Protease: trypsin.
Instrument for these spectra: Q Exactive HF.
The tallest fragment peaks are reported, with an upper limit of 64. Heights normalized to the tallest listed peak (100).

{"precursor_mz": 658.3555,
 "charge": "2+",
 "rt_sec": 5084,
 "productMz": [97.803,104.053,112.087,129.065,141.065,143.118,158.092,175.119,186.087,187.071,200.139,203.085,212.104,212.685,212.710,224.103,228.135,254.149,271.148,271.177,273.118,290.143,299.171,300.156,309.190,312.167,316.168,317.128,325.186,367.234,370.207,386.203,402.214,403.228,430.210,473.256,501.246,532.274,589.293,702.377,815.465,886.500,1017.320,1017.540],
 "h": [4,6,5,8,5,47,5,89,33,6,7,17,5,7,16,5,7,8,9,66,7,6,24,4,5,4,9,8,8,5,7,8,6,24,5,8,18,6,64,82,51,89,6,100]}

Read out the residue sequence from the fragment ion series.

Neutral precursor mass: 1314.696 Da, from m/z 658.3555 at charge 2+.

Reading from the C-terminal end, the y series starts at water plus a proton (19.018):
y1 175.119: +156.101 = R
y2 290.143: +115.024 = D
y3 403.228: +113.085 = L/I
y4 532.274: +129.046 = E
y5 589.293: +57.019 = G
y6 702.377: +113.084 = L/I
y7 815.465: +113.088 = L/I
y8 886.500: +71.035 = A
y9 1017.540: +131.040 = M
Going from the last y ion to the whole peptide (MH+): 298.16 = residues left unassigned

b series, read from the N-terminus, beginning at a proton (1.007):
b 129.065: +128.058 = a gap that fits Q, or A + G (order open)
b 186.087: +57.022 = G
b 299.171: +113.084 = L/I
b 430.210: +131.039 = M
b 501.246: +71.036 = A

From these steps alone: <128.058>GLMALLGELDR. Any L could be I.

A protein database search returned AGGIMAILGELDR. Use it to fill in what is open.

128.058 = AG (calculated 128.059)
Whole peptide: calculated 1314.697 Da, measured 1314.696.

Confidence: 0.99
Matched peaks:
  175.119 y1
  290.143 y2
  403.228 y3
  532.274 y4
  589.293 y5
  702.377 y6
  815.465 y7
  886.500 y8
  1017.540 y9
  129.065 b2
  186.087 b3
  299.171 b4
  430.210 b5
  501.246 b6
  273.118 y2-NH3
  386.203 y3-NH3
  158.092 a3
  271.177 a4
  402.214 a5
  473.256 a6
  187.071 int(GE)
  203.085 int(MA)
  228.135 int(GGI)
  300.156 int(LGE)
  316.168 int(IMA)
  104.053 imm. M
  112.087 imm. R-NH3